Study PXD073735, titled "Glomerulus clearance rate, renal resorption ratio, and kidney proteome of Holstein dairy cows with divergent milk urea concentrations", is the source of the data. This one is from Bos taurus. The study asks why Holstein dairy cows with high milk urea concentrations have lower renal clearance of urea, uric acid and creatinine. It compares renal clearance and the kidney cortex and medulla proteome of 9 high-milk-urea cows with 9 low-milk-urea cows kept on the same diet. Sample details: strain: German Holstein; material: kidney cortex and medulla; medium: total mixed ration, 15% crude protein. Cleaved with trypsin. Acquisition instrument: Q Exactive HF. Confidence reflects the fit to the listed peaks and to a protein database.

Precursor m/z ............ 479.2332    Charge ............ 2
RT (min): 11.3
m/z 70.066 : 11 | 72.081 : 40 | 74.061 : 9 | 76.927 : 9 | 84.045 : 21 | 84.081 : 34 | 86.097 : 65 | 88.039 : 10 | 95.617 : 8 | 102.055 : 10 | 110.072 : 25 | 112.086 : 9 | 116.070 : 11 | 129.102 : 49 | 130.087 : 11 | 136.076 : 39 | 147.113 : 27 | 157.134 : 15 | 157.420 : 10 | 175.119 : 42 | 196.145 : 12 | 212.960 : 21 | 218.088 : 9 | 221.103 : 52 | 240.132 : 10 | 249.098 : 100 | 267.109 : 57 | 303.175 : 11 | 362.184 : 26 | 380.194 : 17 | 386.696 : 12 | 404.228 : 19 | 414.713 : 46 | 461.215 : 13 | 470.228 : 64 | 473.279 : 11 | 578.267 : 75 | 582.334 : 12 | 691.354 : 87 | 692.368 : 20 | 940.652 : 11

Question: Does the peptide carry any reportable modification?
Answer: Yes, the peptide has propionamide on C4.

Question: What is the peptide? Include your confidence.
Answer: EHLC[Propionamide]TQR, high

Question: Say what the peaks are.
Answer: y1 = 175.119 | y2 = 303.175 | y3 = 404.228 | y4 = 578.267 | y5 = 691.354 | y6++ = 414.713 | b2 = 267.109 | b3 = 380.194 | b2-H2O = 249.098 | b3-H2O = 362.184 | a1 = 102.055 | p-H2O++ = 470.228 | imm T = 74.061 | imm E-H2O = 84.045 | imm L/I = 86.097 | imm H = 110.072 | imm R-NH3 = 112.086

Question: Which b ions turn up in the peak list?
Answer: b2 and b3.

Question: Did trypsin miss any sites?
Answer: The peptide contains none.